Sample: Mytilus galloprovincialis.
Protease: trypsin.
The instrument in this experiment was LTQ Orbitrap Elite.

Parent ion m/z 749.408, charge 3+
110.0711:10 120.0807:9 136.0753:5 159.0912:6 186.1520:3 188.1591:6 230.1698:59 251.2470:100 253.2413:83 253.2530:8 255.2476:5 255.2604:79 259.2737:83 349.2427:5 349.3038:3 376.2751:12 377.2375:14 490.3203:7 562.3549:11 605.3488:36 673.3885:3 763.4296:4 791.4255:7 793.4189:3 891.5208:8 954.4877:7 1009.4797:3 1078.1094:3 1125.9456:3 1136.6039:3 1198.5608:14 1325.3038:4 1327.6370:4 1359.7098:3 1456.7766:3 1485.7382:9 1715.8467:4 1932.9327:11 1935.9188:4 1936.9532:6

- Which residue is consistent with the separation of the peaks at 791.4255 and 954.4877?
  The two peaks differ by 163.0622; this matches tyrosine (Y), residue mass 163.0633.

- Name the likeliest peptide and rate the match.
  (+229.16)-FLDWYEDK(+229.16)EWK(+229.16)
Confidence: 99%
Alternatives: n/a

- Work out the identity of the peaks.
  120.0807 is immonium F; 136.0753 is immonium Y; 159.0912 is immonium W; 230.1698 is intact tag; 349.2427 is a1; 376.2751 is y1; 377.2375 is b1; 490.3203 is b2; 562.3549 is y2; 605.3488 is b3; 673.3885 is y3-18; 763.4296 is a4; 791.4255 is b4; 954.4877 is b5; 1198.5608 is b7

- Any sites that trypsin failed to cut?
  Missed sites: 1, after K8.

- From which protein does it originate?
  NADH dehydrogenase (Ubiquinone) 1 alpha subcomplex subunit 10 (MGAL_10B001464, A0A8B6EMD6), residues 319 to 329.